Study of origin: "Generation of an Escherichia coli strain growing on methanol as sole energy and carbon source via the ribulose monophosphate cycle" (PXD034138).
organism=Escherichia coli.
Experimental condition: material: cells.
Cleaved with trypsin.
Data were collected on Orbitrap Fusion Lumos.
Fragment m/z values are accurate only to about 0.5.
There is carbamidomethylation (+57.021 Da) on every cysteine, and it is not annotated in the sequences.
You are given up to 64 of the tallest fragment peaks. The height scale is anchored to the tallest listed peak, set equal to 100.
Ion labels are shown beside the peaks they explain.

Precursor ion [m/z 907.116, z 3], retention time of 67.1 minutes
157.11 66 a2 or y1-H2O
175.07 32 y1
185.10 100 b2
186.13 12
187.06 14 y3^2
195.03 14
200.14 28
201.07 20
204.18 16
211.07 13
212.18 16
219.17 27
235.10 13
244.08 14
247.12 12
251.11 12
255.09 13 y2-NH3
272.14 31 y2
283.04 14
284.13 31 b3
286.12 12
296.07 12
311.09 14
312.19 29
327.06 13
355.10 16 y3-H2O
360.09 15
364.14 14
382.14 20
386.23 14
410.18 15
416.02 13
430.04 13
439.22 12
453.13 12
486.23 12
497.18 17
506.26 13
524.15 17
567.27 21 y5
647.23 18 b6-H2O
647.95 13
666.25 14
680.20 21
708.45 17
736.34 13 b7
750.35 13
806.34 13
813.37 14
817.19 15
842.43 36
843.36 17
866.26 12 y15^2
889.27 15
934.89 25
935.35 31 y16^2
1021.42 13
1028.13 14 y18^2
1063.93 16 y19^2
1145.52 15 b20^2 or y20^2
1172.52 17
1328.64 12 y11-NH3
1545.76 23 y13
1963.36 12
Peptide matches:
* AIVFYAADHGESINEREHLHGTPR, 0.99
PTMs: none
Formula: C119H179N37O37
Theoretical neutral mass: 2718.3263 Da
Matched intensity: 39%
Backbone bonds with an ion: 12 of 23
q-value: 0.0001
Source protein: Kdo(2)-lipid A phosphoethanolamine 7''-transferase (eptB, P37661)
Location: 457-480
Taxon: Escherichia coli
Measured neutral mass: 2718.326 Da